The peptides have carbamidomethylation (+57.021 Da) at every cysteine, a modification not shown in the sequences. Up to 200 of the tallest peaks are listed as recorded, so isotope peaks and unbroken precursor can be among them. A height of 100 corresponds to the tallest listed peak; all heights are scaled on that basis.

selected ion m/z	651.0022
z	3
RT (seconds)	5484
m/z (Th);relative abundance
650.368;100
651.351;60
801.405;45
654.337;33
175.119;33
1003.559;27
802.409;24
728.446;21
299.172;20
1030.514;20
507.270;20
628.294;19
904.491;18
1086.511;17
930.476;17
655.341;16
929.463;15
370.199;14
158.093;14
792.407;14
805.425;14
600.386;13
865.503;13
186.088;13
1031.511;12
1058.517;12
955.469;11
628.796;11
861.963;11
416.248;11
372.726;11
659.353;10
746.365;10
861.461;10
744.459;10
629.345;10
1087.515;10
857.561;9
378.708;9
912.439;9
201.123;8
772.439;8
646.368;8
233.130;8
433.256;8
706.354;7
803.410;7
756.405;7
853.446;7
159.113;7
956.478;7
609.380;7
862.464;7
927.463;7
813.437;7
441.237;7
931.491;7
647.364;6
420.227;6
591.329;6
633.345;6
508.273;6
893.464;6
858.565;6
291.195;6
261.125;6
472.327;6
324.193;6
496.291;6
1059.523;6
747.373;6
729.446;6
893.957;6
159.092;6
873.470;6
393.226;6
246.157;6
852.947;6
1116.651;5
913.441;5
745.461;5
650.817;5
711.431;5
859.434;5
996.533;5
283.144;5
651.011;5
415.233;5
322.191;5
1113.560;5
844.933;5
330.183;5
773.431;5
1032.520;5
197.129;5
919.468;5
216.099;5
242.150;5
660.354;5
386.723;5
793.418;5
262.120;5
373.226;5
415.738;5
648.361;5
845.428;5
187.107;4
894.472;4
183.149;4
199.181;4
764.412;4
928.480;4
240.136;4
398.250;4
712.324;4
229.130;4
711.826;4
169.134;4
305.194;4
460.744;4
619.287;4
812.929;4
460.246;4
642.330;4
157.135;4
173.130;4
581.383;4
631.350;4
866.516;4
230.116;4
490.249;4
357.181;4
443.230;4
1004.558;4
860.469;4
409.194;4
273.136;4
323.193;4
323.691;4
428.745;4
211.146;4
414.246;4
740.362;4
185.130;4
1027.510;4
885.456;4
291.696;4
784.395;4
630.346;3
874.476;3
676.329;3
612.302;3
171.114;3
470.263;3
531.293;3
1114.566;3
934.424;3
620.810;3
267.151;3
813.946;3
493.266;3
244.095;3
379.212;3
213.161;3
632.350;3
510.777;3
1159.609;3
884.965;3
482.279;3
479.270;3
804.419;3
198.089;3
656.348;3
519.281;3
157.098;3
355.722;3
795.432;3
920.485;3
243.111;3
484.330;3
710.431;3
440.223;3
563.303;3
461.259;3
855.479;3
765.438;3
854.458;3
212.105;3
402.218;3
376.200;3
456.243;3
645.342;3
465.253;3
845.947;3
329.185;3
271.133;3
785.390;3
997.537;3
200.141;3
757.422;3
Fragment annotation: [(158.093, "y1-NH3"), (175.119, "y1"), (229.130, "y2-NH3"), (233.130, "b4-NH3^2"), (246.157, "y2"), (433.256, "y7^2"), (465.253, "b4-NH3"), (472.327, "y4"), (482.279, "b4"), (507.270, "internal HQQI"), (508.273, "internal HQQI isotope"), (600.386, "y5"), (629.345, "b5"), (630.346, "b5 isotope"), (651.011, "precursor^3"), (728.446, "y6"), (729.446, "y6 isotope"), (764.412, "a6"), (792.407, "b6"), (865.503, "y7"), (955.469, "b7"), (956.478, "b7 isotope"), (996.533, "y8"), (997.537, "y8 isotope"), (1058.517, "a8"), (1059.523, "a8 isotope"), (1086.511, "b8"), (1087.515, "b8 isotope"), (1159.609, "y9")]
Putative peptide: [+26.0157]-RGELFYYMHQQIIAR - 0.55; something unlisted - 0.45
Neutral mass: 1949.985 Da

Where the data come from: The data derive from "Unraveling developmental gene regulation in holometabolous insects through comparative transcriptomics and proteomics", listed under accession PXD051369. The specimen is from Bombyx mori. Recorded for this sample: material: whole animal; time: egg, freshly laid (white); stage: egg. Digestion of the proteins employed trypsin. Mass spectrometer: Orbitrap Exploris 480. Fragmentation method: HCD.